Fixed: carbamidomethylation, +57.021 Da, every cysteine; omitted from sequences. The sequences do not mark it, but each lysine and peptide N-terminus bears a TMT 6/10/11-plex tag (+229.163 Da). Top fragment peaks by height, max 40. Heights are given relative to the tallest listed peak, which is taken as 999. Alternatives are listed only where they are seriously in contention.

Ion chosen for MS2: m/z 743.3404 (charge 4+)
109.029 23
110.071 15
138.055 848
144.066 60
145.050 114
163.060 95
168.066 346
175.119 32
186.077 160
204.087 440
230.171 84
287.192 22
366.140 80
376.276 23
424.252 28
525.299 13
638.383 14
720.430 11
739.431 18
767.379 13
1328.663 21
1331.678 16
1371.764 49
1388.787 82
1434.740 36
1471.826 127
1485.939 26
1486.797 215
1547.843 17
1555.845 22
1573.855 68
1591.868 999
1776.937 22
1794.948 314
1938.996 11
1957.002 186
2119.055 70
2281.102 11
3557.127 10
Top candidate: GHTLTLN[Glycan:HexNAc3Hex6]FTR, 0.90
Mods: an N-glycan of composition HexNAc3Hex6 on N7 | Monoisotopic mass: 2969.3326 Da | Explained intensity: 81% | Cleavages seen: 6 of 9 | Organism: Homo sapiens | Observed mass: 2969.332 Da | Residues the ladder does not order: L6-T9
Identified fragments:
110.071 imm(H)
138.055 HexNAc fragment
144.066 HexNAc fragment
168.066 HexNAc-2H2O
175.119 y1
186.077 HexNAc-H2O
204.087 HexNAc
230.171 intact tag
287.192 b1
366.140 HexHexNAc
424.252 b2
525.299 b3
638.383 b4
739.431 b5
1388.787 Y0
1591.868 Y1
1794.948 Y2
1957.002 Y3
2119.055 Y4
2281.102 Y5

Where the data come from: Source organism: Homo sapiens. Sample details: strain: iPSC line with NKX2-1 GFP and SFTPC tdTomato reporters; material: iPSC-derived alveolar epithelial type 2 cells; genotype: doxycycline-inducible KRAS G12D in AAVS1; extract: whole proteome; tmt mix: doxycycline vs vehicle. Proteolysis: trypsin. Analysis was carried out on Q Exactive HF-X. Fragment peaks have been charge-reduced to 1+ wherever their charge could be determined.